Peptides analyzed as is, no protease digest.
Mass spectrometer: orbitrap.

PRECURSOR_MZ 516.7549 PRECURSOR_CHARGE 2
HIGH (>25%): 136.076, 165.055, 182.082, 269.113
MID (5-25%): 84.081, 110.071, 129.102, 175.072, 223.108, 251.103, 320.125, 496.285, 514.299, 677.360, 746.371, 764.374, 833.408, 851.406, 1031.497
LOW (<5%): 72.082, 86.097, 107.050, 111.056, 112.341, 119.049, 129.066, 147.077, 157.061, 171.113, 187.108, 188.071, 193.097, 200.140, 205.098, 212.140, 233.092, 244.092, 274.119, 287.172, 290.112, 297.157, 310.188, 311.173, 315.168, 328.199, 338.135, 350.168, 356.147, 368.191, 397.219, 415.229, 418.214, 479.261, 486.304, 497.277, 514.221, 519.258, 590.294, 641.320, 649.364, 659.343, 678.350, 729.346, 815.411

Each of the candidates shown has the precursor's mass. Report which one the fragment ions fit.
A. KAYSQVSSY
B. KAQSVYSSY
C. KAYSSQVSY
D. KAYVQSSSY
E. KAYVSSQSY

B. Per candidate, the matched b and y ions number 5 for A, 8 for B, 3 for C, 5 for D and 3 for E.

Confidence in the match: 99%
Marked peaks:
| m/z | ion |
|---|---|
| 72.082 | imm V |
| 84.081 | imm K-NH3 |
| 136.076 | imm Y |
| 147.077 | internal-SS-CO |
| 157.061 | internal-SS-H2O |
| 175.072 | internal-SS |
| 182.082 | y1 |
| 187.108 | internal-SV |
| 200.140 | b2 |
| 251.103 | y2-H2O |
| 269.113 | y2 |
| 297.157 | internal-QSV-H2O |
| 310.188 | b3-H2O |
| 311.173 | b3-NH3 |
| 315.168 | internal-QSV |
| 328.199 | b3 |
| 338.135 | y3-H2O |
| 356.147 | y3 |
| 397.219 | b4-H2O |
| 415.229 | b4 |
| 486.304 | a5 |
| 496.285 | b5-H2O |
| 497.277 | b5-NH3 |
| 514.299 | b5 |
| 649.364 | a6 |
| 677.360 | b6 |